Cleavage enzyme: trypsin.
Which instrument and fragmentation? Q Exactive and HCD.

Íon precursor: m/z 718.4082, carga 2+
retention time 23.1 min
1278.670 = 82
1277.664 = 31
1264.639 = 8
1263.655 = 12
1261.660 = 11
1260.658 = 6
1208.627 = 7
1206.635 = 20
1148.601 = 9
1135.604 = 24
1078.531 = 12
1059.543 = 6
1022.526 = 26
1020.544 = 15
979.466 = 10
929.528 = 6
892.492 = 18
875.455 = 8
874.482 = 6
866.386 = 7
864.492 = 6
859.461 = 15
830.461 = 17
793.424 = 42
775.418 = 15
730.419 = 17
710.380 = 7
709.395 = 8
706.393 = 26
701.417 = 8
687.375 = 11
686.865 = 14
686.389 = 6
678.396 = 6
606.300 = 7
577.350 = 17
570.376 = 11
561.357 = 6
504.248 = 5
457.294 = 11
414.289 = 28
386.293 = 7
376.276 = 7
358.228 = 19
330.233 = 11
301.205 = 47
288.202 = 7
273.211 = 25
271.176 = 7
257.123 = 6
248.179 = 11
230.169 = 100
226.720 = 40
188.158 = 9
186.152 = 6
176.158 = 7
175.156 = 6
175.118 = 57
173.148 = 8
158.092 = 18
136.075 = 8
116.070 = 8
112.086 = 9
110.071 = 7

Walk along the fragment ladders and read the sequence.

A neutral mass of 1434.802 Da follows from the precursor at m/z 718.4082 with charge 2+.

y ladder, starting at 19.018 for water plus a proton, read from the C-terminus:
y1 175.118: +156.100 = R
y2 288.202: +113.084 = L/I
y(n) 730.419: +442.217 = residues not identified by this step
y(n) 859.461: +129.042 = E
y(n) 1022.526: +163.065 = Y
y(n) 1135.604: +113.078 = L/I
MH+ minus the last y ion: 300.21 = A with the terminal +229.16

b ladder, starting at 1.007 for a proton, read from the N-terminus:
b1 301.205: +300.198 = A with the terminal +229.16
b2 414.289: +113.084 = L/I
b3 577.350: +163.061 = Y
b4 706.393: +129.043 = E
b5 793.424: +87.031 = S
b6 892.492: +99.068 = V
b7 1020.544: +128.052 = Q
b8 1148.601: +128.057 = Q
The whole peptide (MH+ - H2O) lies 269.20 above the last b ion, matching tentatively L/I + R, order unknown

Matched peptide: [TMT6plex]-ALYESVQQLR. Calculated mass: 1434.803 Da. The mass differences alone cannot distinguish L from I.

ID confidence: confident, 99%
Peak assignments: imm. R-NH3 112.086, imm. Y 136.075, y1-NH3+ 158.092, y1+ 175.118, intact tag 230.169, int QQ 257.123, y2-NH3+ 271.176, a1+ 273.211, y2+ 288.202, b1+ 301.205, a2+ 386.293, b2+ 414.289, b3+ 577.350, a4+ 678.396, b4+ 706.393, parent-H2O++ 709.395, y6+ 730.419, b5-H2O+ 775.418, b5+ 793.424, y7+ 859.461, a6+ 864.492, b6-H2O+ 874.482, b6+ 892.492, b7+ 1020.544, y8+ 1022.526, y9+ 1135.604, b8+ 1148.601